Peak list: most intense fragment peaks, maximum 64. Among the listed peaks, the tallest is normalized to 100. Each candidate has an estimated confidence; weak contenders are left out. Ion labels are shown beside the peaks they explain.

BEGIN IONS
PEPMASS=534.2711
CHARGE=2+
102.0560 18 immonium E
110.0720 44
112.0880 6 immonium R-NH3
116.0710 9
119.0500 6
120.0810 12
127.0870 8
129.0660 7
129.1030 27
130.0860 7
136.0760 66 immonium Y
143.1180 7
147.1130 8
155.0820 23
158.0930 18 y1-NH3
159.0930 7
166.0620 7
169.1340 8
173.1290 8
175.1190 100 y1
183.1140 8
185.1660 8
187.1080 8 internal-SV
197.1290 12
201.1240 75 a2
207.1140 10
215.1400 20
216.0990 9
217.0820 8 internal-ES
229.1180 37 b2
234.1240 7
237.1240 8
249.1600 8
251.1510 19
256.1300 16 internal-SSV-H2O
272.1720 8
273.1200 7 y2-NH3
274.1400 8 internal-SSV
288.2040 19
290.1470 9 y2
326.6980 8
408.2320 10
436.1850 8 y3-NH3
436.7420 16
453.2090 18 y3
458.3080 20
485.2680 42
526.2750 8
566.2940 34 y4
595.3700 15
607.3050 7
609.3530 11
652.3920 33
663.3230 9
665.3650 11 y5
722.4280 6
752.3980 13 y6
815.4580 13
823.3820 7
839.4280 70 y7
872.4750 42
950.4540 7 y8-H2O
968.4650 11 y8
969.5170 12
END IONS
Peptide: VESSVLYDR
Confidence: very strong, 99%
Chemical formula: C46H74N12O17 | Theoretical neutral mass: 1066.5295 Da | Share of listed intensity explained: 48% | Observed mass: 1066.528 Da

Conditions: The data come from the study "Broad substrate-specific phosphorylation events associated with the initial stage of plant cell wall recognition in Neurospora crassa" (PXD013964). Biological source: Neurospora crassa. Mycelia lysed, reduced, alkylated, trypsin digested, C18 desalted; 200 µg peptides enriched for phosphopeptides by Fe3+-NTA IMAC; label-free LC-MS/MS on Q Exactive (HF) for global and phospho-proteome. Experimental condition: strain: FGSC 2489; genotype: wild type; medium: Vogel's salts, pre-grown on 2% sucrose; treatment: cellobiose; dose: 0.5%; time: 2 minute. The proteins had been digested by trypsin.